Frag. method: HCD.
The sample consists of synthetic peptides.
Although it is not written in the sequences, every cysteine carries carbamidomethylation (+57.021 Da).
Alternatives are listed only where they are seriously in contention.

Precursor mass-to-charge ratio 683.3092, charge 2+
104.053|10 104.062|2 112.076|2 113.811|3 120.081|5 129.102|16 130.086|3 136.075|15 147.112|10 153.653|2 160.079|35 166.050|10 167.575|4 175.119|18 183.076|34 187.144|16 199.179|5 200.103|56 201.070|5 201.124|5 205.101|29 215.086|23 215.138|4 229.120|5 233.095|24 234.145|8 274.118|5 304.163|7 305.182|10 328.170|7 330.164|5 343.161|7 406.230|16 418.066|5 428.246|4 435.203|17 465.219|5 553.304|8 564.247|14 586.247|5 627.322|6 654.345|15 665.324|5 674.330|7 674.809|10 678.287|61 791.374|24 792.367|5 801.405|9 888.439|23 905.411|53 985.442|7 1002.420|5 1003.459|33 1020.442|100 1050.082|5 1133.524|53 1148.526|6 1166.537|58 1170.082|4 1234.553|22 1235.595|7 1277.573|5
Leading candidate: MTIDNLNEMER, probability 99%
Modified residues: none
Molecular formula: C54H92N16O21S2
Backbone bonds with an ion: 10 of 10
Order taken from the database: none
Fragment assignments: 104.053 = immonium M, 175.119 = y1, 187.144 = int(TI-CO), 201.124 = int(ID-CO), 205.101 = a2, 215.086 = b2-H2O, 215.138 = int(TI), 229.120 = int(ID), 233.095 = b2, 304.163 = y2, 328.170 = b3-H2O, 330.164 = int(TID), 343.161 = int(IDN), 435.203 = y3, 564.247 = y4, 678.287 = y5, 791.374 = y6, 905.411 = y7, 1002.420 = y8-H2O, 1020.442 = y8, 1133.524 = y9, 1234.553 = y10